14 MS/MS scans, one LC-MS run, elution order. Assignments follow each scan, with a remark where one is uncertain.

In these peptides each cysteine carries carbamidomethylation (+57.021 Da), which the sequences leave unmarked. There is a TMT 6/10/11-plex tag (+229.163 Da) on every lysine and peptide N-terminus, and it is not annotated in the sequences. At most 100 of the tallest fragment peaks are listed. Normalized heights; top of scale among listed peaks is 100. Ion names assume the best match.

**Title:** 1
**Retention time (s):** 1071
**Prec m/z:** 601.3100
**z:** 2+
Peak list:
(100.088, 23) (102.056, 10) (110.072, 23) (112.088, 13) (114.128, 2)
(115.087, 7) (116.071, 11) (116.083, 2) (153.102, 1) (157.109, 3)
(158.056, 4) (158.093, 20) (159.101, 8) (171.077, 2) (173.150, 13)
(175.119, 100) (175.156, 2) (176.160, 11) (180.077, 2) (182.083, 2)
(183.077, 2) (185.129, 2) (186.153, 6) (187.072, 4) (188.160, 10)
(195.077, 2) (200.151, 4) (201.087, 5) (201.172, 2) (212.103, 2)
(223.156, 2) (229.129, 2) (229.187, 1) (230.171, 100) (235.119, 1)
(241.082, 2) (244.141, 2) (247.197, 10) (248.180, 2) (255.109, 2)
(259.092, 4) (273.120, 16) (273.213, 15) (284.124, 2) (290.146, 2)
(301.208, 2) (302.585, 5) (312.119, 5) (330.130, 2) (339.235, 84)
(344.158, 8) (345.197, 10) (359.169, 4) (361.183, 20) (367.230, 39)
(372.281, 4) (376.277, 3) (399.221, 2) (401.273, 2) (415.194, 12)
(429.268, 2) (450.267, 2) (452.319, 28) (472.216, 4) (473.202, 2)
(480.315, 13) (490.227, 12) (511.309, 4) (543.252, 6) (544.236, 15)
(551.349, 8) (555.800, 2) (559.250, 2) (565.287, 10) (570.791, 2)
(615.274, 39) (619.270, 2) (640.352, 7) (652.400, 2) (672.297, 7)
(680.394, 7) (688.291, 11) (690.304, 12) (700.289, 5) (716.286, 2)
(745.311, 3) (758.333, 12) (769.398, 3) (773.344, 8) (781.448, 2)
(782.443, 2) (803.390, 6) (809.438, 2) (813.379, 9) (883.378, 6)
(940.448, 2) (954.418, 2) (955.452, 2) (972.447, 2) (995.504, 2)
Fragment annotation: none
Leading candidate: none found

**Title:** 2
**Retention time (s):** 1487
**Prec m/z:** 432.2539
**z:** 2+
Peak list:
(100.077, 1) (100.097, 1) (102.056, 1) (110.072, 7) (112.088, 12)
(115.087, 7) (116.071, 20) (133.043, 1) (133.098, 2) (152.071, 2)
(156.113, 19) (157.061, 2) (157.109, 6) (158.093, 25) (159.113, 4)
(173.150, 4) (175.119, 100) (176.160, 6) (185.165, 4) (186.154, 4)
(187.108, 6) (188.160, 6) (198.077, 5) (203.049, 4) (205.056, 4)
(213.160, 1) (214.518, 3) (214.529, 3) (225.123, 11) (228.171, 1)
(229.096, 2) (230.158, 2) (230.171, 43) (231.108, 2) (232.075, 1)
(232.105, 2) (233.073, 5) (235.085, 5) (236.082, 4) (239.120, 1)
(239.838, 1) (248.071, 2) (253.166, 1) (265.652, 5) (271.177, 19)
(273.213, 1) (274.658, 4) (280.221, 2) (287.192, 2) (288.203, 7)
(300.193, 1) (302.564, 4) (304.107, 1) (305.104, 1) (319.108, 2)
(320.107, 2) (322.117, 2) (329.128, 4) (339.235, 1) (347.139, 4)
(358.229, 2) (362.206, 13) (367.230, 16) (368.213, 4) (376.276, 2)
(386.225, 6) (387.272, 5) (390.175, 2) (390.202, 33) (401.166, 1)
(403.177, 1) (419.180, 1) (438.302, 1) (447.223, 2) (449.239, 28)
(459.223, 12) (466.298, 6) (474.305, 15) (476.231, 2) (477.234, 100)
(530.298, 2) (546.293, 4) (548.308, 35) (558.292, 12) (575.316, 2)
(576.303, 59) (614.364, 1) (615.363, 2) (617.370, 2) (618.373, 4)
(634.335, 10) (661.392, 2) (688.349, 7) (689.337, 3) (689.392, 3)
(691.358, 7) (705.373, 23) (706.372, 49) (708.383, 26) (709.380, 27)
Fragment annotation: none
Leading candidate: unknown

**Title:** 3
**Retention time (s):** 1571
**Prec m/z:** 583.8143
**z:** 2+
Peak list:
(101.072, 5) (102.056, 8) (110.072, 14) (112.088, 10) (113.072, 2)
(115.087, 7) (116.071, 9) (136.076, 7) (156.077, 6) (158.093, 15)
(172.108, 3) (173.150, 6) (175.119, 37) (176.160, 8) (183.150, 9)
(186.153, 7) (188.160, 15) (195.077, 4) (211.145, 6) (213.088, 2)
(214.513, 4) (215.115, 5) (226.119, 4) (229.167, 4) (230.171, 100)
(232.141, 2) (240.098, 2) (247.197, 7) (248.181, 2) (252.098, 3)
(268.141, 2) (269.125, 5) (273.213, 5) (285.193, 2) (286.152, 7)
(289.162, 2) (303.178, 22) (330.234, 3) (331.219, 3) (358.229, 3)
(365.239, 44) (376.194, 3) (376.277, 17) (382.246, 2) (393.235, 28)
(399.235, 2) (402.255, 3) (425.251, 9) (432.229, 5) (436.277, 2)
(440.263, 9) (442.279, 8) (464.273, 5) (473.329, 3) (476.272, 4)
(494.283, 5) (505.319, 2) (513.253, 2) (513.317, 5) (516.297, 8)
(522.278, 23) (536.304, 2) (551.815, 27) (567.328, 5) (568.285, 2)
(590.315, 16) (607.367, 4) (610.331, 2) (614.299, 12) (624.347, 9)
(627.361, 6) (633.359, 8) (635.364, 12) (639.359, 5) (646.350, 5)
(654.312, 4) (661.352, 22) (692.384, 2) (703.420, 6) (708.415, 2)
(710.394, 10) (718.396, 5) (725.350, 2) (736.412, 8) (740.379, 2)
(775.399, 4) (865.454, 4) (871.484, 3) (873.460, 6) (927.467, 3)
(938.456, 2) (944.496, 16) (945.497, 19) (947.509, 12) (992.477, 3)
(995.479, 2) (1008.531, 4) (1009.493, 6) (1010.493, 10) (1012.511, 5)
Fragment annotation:
* 175.119 = y1 +R
* 232.141 = y2 +G
* 442.279 = y4 +PL
* 513.317 = y5 +A
* 627.361 = y6 +N
* 393.235 = b1 +Y
* 654.312 = b3 +M[Oxidation]N
* 725.350 = b4 +A
* 158.093 = y1-17
* 215.115 = y2-17
* 425.251 = y4-17
* 610.331 = y6-17
* 710.394 = y7-64
* 476.272 = b2-64
* 590.315 = b3-64
* 661.352 = b4-64
* 871.484 = b6-64
* 365.239 = a1
* 551.815 = prec-64(2+)
* 112.088 = immonium R-17
* 136.076 = immonium Y
* 230.171 = tag ion
Leading candidate: YM[Oxidation]NAPLGR, probability 80%
Apparently also in the isolation window: YEITEQR (2+), giving y2 303.178, b2 522.278, b3 635.364, y5 646.350, b4 736.412, y6 775.399, b5 865.454

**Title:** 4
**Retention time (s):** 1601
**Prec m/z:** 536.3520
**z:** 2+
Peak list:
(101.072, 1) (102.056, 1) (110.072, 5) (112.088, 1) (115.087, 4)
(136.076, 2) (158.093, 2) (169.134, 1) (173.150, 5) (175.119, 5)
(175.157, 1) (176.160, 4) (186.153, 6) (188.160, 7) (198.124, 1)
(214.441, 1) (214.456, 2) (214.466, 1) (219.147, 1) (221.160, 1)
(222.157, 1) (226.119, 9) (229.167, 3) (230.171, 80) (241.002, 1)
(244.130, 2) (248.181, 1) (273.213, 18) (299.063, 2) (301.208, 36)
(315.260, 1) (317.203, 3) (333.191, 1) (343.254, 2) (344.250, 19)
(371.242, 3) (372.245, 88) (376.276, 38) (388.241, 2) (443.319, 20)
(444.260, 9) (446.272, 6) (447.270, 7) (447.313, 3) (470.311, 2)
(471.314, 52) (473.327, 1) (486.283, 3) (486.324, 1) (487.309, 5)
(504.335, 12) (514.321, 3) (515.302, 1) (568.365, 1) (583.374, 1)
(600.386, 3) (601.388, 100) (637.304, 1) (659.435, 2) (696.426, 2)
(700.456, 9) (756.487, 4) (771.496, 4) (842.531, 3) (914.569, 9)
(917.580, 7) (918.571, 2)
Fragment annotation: none
Leading candidate: no peptide assigned

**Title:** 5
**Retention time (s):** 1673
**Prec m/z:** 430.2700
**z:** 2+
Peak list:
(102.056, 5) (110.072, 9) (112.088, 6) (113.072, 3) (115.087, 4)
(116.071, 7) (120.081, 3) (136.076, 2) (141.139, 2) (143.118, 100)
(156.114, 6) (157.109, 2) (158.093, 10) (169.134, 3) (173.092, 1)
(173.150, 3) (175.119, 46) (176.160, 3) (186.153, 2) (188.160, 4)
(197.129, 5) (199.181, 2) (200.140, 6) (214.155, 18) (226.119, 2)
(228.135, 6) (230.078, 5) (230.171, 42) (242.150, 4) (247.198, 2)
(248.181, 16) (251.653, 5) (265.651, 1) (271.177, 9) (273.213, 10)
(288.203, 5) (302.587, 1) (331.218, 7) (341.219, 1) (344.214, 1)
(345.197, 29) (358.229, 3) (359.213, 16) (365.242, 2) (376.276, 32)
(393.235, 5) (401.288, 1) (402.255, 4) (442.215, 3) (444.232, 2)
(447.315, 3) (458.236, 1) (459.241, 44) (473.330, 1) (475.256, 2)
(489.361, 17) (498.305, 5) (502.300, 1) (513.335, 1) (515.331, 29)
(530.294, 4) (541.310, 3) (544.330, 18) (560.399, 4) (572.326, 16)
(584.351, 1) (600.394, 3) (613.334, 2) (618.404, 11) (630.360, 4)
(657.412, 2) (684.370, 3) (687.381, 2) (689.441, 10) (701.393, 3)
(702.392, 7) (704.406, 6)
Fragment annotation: none
Leading candidate: unidentified

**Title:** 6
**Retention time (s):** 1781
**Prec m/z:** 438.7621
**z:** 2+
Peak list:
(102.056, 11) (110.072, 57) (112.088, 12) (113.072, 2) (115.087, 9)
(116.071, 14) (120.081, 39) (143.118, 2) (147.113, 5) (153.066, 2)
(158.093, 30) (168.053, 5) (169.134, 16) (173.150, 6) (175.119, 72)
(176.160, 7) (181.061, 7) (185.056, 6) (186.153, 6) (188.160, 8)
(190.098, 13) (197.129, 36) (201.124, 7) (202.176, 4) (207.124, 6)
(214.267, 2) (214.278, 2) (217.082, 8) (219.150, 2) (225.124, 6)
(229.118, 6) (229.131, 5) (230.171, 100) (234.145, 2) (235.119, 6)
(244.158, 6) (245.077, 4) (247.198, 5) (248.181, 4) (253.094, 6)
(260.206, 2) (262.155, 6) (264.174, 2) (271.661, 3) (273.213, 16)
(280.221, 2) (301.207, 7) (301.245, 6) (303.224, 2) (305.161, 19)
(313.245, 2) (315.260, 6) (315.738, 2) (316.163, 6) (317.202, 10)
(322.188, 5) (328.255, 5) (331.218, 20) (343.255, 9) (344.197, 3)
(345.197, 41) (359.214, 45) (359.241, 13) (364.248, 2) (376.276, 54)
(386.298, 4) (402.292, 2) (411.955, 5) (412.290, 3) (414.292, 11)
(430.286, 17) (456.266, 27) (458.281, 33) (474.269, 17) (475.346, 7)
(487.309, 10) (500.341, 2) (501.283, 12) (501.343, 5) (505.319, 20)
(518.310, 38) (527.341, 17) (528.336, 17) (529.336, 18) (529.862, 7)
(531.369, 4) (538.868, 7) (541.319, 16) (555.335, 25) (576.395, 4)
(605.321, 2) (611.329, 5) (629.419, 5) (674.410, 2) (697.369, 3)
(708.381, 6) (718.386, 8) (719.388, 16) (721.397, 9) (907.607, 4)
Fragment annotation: none
Leading candidate: not identified

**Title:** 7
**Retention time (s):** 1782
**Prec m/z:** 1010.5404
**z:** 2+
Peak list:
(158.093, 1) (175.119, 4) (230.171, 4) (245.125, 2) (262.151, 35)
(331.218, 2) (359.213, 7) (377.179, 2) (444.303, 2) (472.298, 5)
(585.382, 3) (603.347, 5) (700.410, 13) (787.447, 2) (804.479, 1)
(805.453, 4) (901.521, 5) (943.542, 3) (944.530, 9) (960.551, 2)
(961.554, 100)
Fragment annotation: none
Leading candidate: unidentified

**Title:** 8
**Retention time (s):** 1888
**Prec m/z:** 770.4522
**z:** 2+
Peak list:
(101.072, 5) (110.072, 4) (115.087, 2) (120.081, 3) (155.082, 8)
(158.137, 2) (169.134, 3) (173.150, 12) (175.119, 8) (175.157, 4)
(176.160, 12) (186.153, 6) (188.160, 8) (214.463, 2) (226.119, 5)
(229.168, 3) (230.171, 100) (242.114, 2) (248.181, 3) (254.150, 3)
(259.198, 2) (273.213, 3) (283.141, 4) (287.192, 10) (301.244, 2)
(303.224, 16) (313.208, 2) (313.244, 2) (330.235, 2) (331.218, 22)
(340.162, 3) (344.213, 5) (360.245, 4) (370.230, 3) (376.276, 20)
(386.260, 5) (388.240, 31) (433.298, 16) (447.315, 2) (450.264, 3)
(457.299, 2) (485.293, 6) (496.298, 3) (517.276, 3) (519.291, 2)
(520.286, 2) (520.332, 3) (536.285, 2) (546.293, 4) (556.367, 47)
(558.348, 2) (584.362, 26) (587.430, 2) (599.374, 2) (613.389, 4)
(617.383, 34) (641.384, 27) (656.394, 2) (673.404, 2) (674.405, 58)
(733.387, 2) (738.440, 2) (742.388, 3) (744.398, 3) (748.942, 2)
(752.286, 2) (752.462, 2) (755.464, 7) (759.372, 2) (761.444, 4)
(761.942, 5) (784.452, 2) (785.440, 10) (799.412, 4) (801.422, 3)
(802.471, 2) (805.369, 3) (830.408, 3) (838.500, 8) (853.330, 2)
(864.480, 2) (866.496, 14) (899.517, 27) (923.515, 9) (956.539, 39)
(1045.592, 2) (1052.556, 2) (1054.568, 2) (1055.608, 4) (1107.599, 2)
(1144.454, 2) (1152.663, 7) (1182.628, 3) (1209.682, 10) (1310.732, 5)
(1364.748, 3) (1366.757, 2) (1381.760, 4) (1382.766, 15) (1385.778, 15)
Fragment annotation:
* 376.276 = y1 +K
* 433.298 = y2 +G
* 520.332 = y3 +S
* 617.383 = y4 +P
* 674.405 = y5 +G
* 802.471 = y6 +Q
* 899.517 = y7 +P
* 450.264 = y7(2+)
* 956.539 = y8 +G
* 1055.608 = y9 +V
* 1152.663 = y10 +P
* 1209.682 = y11 +G
* 331.218 = b1 +T
* 388.240 = b2 +G
* 485.293 = b3 +P
* 584.362 = b4 +V
* 641.384 = b5 +G
* 738.440 = b6 +P
* 866.496 = b7 +Q
* 923.515 = b8 +G
* 1107.599 = b10 +PS
* 599.374 = y4-18
* 656.394 = y5-18
* 784.452 = y6-18
* 785.440 = y6-17
* 370.230 = b2-18
* 303.224 = a1
* 360.245 = a2
* 457.299 = a3
* 556.367 = a4
* 613.389 = a5
* 838.500 = a7
* 761.444 = prec-18(2+)
* 761.942 = prec-17(2+)
* 155.082 = GP internal
* 226.119 = PQ internal
* 242.114 = GPS internal
* 254.150 = GPV internal
* 283.141 = GPQ internal
* 340.162 = GPQG internal
* 536.285 = PVGPQG internal
* 101.072 = immonium Q
* 230.171 = tag ion
Leading candidate: TGPVGPQGPSGK, probability 90%

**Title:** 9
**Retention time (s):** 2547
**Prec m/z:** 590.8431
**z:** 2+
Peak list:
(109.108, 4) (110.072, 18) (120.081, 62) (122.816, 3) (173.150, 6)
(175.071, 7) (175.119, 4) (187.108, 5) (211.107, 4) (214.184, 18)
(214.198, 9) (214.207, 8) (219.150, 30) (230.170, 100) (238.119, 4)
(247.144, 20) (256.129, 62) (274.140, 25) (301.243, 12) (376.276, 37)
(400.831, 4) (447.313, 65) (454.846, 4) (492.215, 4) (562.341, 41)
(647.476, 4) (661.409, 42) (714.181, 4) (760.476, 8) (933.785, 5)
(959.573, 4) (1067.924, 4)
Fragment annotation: none
Leading candidate: no peptide assigned

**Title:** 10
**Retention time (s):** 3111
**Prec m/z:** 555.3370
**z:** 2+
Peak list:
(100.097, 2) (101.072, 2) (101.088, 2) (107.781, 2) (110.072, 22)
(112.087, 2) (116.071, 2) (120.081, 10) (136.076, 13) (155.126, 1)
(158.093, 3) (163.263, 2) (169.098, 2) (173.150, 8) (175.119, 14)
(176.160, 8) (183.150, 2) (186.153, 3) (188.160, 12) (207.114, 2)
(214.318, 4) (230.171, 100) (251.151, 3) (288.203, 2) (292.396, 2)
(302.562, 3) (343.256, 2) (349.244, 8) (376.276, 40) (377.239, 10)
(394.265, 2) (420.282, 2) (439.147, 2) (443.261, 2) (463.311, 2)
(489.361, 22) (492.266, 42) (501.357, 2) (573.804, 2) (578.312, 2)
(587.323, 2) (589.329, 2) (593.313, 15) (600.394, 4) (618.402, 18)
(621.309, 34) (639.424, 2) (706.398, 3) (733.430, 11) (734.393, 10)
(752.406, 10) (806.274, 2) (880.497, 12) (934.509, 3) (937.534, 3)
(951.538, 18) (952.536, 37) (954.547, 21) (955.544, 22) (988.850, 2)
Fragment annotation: none
Leading candidate: none found

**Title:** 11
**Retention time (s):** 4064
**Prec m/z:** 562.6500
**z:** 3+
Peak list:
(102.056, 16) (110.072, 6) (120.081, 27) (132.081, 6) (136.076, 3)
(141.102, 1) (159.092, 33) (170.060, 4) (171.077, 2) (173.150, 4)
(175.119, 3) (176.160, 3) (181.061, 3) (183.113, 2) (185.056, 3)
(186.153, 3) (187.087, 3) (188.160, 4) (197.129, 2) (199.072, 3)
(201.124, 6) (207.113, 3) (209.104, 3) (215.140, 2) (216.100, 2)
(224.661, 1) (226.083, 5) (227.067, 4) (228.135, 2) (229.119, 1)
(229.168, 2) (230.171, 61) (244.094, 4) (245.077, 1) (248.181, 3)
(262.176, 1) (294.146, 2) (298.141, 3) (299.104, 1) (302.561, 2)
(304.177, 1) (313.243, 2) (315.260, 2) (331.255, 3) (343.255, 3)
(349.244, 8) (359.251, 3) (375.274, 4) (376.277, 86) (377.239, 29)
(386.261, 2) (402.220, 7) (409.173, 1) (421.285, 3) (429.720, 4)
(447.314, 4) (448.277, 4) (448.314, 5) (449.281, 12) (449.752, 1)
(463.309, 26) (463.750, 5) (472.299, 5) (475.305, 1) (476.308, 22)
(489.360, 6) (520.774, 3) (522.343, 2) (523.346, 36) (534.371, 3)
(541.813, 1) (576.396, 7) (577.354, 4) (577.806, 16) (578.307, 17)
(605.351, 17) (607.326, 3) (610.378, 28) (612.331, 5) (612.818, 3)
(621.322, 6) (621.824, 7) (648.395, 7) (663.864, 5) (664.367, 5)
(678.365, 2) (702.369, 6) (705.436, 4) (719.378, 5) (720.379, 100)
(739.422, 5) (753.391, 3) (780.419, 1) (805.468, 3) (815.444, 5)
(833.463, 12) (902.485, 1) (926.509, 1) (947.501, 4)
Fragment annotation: none
Leading candidate: no peptide assigned

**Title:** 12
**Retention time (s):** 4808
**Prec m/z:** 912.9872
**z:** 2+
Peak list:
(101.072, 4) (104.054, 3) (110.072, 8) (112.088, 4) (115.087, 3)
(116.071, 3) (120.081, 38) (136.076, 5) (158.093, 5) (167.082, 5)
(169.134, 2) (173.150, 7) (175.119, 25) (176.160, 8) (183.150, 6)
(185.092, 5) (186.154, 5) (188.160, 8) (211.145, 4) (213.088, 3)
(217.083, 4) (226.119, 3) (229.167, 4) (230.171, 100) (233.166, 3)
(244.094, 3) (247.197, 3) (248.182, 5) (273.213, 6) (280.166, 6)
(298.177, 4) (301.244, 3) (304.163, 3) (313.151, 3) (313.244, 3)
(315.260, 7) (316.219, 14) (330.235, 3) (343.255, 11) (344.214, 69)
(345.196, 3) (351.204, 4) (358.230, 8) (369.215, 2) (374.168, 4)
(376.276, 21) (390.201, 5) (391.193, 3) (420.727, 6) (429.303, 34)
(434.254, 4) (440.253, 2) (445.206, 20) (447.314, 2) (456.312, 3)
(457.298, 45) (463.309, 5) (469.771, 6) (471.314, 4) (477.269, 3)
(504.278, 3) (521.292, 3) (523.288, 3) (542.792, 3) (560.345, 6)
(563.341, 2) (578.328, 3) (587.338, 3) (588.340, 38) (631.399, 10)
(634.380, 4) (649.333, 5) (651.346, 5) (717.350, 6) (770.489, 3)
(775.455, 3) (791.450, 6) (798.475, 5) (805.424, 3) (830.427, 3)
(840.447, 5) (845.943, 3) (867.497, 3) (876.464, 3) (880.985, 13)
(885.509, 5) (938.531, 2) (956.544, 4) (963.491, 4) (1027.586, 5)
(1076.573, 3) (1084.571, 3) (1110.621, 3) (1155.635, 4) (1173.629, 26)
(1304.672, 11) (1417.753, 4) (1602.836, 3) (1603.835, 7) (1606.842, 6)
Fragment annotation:
* 175.119 = y1 +R
* 304.163 = y2 +E
* 391.193 = y3 +S
* 504.278 = y4 +L
* 651.346 = y5 +F
* 344.214 = b1 +N
* 457.298 = b2 +I
* 588.340 = b3 +M
* 798.475 = b5 +PL
* 885.509 = b6 +S
* 956.544 = b7 +A
* 1027.586 = b8 +A
* 158.093 = y1-17
* 374.168 = y3-17
* 805.424 = y7-64
* 876.464 = y8-64
* 963.491 = y9-64
* 1076.573 = y10-64
* 1173.629 = y11-64
* 867.497 = b6-18
* 938.531 = b7-18
* 1110.621 = b9-64
* 1304.672 = b10-17
* 1417.753 = b11-17
* 316.219 = a1
* 429.303 = a2
* 560.345 = a3
* 880.985 = prec-64(2+)
* 183.150 = PL-28 internal
* 211.145 = PL internal
* 217.083 = SE internal
* 280.166 = PLS-18 internal
* 298.177 = PLS internal
* 369.215 = PLSA internal
* 440.253 = PLSAA internal
* 104.054 = immonium M
* 112.088 = immonium R-17
* 120.081 = immonium F
* 230.171 = tag ion
Leading candidate: NIMPLSAAM[Oxidation]FLSER, probability 99%

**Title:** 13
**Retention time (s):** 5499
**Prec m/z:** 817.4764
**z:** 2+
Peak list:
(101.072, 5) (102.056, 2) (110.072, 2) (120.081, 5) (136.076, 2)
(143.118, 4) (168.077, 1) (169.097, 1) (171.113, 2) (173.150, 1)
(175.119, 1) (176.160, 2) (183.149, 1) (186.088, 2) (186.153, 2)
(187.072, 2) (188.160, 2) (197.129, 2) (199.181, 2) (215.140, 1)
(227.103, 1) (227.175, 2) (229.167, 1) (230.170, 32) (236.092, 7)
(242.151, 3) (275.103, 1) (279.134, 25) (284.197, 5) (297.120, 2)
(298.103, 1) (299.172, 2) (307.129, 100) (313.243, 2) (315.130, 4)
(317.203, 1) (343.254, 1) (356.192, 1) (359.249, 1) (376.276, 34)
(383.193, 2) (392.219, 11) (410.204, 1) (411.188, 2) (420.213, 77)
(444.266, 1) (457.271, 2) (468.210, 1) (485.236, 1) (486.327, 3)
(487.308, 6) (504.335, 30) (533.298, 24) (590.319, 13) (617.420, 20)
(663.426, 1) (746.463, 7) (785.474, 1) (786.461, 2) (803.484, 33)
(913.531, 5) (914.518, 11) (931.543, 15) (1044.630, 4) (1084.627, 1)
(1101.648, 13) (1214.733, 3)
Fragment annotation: none
Leading candidate: none found

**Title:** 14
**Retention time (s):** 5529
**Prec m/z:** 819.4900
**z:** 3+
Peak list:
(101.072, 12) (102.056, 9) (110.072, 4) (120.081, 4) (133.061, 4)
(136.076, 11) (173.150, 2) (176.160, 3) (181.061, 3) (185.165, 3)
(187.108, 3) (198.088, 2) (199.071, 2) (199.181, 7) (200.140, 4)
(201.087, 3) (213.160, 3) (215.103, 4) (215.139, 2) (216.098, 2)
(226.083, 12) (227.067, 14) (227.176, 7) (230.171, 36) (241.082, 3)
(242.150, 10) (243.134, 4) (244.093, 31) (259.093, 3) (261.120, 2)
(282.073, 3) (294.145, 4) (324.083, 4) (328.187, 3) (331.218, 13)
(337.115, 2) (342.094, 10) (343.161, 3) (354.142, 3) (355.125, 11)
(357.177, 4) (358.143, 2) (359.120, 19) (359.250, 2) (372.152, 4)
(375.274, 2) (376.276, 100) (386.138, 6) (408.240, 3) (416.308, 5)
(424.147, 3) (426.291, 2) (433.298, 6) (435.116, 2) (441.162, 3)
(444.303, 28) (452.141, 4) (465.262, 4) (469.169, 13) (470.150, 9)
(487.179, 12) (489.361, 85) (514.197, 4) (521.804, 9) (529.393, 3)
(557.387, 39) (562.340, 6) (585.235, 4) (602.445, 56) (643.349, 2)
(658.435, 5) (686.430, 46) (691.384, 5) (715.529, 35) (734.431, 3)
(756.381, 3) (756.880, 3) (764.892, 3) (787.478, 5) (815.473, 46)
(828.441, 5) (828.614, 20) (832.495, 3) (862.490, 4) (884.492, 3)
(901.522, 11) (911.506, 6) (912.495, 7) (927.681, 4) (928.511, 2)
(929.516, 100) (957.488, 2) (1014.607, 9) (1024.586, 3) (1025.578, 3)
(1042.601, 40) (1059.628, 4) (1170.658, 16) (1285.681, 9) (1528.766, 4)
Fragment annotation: none
Leading candidate: none found

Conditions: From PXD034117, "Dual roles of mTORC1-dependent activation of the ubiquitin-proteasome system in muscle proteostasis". Derived from Mus musculus. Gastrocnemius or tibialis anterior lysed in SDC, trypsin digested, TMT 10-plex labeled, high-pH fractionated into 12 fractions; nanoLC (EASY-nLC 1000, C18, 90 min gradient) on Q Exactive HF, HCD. Proteolysis was carried out with trypsin. Instrument used: Q Exactive HF.